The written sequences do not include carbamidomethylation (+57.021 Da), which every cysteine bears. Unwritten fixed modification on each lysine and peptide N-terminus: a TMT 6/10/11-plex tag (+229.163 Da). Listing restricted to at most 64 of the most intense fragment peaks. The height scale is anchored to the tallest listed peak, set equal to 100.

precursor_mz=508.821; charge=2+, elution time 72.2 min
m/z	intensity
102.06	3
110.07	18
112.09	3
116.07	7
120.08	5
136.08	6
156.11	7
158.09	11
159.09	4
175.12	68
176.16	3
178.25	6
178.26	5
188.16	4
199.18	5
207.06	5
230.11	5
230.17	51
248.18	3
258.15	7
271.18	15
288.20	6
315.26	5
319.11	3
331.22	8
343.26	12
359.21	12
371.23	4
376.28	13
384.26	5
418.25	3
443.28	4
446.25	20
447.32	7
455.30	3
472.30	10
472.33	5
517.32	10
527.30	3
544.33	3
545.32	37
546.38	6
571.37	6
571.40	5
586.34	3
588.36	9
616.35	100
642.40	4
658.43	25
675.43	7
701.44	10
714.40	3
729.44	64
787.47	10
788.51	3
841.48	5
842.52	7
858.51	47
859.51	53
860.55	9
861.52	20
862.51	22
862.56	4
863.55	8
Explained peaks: y1 (175.12), y2 (288.20), y4 (472.33), y5 (571.40), y6 (658.43), b1 (359.21), b2 (446.25), b3 (545.32), b4 (616.35), b5 (729.44), b6 (842.52), y1-NH3 (158.09), y2-NH3 (271.18), y3-NH3 (384.26), y4-NH3 (455.30), b3-H2O (527.30), a1 (331.22), a2 (418.25), a3 (517.32), a4 (588.36), a5 (701.44), internal-SVA (258.15), internal-SVAL (371.23), imm(E) (102.06), imm(R-NH3) (112.09), cleaved tag (230.17)
Potential peptides:
1. ESVALIR, confident
Monoisotopic mass: 1015.6229 Da
Intensity explained: 58%
Protein: Dihydroorotase (pyrC, B8FT12)
Protein positions: 245-251
Species: Desulfitobacterium hafniense
Precursor neutral mass: 1015.627 Da

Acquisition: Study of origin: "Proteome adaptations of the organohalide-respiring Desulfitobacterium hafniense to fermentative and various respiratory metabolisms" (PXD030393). Organism of origin: Desulfitobacterium hafniense DCB-2. Conditions of this sample: strain: DCB-2; material: cells; extract: OFF-Gel peptide fraction; fraction: 05. The proteins underwent trypsin digestion. Fragmentation by HCD; spectra measured on Orbitrap Fusion Lumos.